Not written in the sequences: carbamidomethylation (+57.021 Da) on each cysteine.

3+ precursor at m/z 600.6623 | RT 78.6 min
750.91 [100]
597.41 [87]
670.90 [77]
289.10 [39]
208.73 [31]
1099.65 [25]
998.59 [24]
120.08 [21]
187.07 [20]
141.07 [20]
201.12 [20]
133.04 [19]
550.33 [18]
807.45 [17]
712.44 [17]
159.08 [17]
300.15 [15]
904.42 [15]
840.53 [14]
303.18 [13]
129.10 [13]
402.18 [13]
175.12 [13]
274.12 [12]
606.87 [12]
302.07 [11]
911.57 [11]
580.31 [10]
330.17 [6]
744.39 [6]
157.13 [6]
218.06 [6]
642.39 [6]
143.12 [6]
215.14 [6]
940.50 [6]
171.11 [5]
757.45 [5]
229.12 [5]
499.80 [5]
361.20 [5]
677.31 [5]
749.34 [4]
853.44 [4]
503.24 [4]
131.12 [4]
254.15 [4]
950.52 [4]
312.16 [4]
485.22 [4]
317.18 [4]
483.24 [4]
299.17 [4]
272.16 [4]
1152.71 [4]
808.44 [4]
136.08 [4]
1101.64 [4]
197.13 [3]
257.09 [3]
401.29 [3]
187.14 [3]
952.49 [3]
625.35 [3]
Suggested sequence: ADICGALTSAKDPVILR
Probability: 0.99
PTMs: only the fixed ones; Chemical formula: C77H134N22O25S; Precursor mass error: +2.2 ppm; Explained intensity: 71%; Bond coverage: 13 of 16; Source protein: Aminopeptidase (BSQ49_00620, A0A3S6QR89); Residues: 706-722; Protein's organism: Liquorilactobacillus hordei; Measured neutral mass: 1798.965 Da
Assigned peaks:
mz,ion
175.12,y1
401.29,y3
597.41,y5
712.44,y6
840.53,y7
911.57,y8
998.59,y9
499.80,y9++
1099.65,y10
550.33,y10++
606.87,y11++
642.39,y12++
670.90,y13++
750.91,y14++
807.45,y15++
187.07,b2
300.15,b3
159.08,a2
272.16,a3
187.14,internal LT-CO
197.13,internal PV
201.12,internal DI-CO
215.14,internal LT
218.06,internal CG
229.12,internal DI
274.12,internal IC
289.10,internal CGA
312.16,internal DPV
402.18,internal ICGA
133.04,immonium C(cam)

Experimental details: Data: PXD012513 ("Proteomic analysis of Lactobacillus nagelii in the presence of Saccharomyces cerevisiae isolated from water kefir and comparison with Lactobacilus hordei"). The sample: organism: Liquorilactobacillus hordei; strain: TMW 1.1822; material: whole culture cells; treatment: none (single culture); time: 10 hour; medium: water kefir medium. Proteins were subjected to digestion with trypsin. The mass spectrometer used was Q Exactive HF, with HCD as the fragmentation method.